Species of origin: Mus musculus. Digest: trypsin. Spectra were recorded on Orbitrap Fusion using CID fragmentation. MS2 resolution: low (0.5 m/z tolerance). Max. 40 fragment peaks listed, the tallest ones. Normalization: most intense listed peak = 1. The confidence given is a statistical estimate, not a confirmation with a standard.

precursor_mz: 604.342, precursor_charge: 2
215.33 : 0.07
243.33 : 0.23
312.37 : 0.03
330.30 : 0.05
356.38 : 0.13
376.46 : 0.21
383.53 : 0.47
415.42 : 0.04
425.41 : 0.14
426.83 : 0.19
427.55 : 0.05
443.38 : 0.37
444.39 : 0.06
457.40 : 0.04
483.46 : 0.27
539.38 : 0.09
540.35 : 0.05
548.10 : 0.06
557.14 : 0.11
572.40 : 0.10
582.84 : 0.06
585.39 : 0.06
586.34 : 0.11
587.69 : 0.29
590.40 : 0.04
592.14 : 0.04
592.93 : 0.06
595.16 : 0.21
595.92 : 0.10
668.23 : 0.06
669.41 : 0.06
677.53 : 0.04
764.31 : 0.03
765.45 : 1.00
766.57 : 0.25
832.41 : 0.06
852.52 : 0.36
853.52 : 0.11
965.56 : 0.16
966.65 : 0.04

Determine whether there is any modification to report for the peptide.
Yes, this peptide has a TMT 6/10/11-plex tag on K8.

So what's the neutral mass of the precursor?
The neutral mass is 1206.669 Da, from (m/z − 1.00728) × 2.

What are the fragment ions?
376.46 = y1 +K[TMT6plex], 539.38 = y2 +Y, 668.23 = y3 +E, 765.45 = y4 +P, 383.53 = y4^2+, 852.52 = y5 +S, 426.83 = y5^2+, 965.56 = y6 +I, 483.46 = y6^2+, 548.10 = y7^2+ +E, 243.33 = b2 +IE, 356.38 = b3 +I, 443.38 = b4 +S, 832.41 = b7 +PEY, 425.41 = b4-H2O, 215.33 = a2, 595.16 = p-H2O^2+, 444.39 = b4 iso1, 766.57 = y4 iso1, 853.52 = y5 iso1, 966.65 = y6 iso1

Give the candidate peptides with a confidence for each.
IEISPEYK[TMT6plex]
Confidence: 99%